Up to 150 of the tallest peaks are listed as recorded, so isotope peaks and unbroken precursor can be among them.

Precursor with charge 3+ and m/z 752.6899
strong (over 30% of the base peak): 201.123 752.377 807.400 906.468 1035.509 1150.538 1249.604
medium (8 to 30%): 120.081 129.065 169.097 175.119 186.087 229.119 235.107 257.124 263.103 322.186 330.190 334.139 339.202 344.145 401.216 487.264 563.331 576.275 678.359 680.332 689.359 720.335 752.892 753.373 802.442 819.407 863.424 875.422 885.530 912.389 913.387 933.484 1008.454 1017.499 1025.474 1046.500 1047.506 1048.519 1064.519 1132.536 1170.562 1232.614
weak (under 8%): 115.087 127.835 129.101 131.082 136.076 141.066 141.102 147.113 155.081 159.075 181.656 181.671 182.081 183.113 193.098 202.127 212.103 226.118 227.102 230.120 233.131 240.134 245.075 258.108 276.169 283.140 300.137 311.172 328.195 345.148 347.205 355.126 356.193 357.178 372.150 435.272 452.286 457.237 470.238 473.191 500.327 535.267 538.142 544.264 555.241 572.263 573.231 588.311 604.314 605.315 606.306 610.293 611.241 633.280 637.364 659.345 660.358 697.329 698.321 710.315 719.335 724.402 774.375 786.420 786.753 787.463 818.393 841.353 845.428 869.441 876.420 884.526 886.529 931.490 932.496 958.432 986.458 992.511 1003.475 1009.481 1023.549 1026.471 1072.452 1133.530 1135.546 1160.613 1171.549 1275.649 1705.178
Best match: TQDHEVMAIVEQTDATPSQR
How sure: probable, 90%
Also possible: n/a
Modifications: none
Chemical formula: C92H150N28O36S
Calculated monoisotopic mass: 2255.0488 Da
Error: -0.4 ppm
Share of listed intensity explained: 14%
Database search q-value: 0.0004
From protein: Bifunctional protein GlmU (glmU, P9WMN3)
Organism: Mycobacterium tuberculosis
Precursor neutral mass: 2255.048 Da
Order taken from the database: T1-E5, P17-Q19
Assigned peaks:
175.119 y1
212.103 b2-H2O
470.238 y4-NH3
487.264 y4
588.311 y5
611.241 b5
659.345 y6
710.315 b6
774.375 y7
841.353 b7
875.422 y8
876.420 y8 isotope
912.389 b8
913.387 b8 isotope
986.458 y9-NH3
1003.475 y9
1008.454 b9-NH3
1025.474 b9
1026.471 b9 isotope
1132.536 y10
1133.530 y10 isotope
Probably co-isolated: AGQVDEVEDQLFR [z=2] - b2 129.065, b3 257.124, y2 322.186, b4 356.193, y3 435.272, y4 563.331, y5 678.359, y6 807.400, y7 906.468, y8 1035.509, y9 1150.538, y10 1249.604

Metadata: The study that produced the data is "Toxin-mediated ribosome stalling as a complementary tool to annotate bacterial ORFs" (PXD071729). The biological source of the sample is Mycobacterium tuberculosis H37Rv. The protease here was trypsin. Acquisition instrument: Orbitrap Eclipse.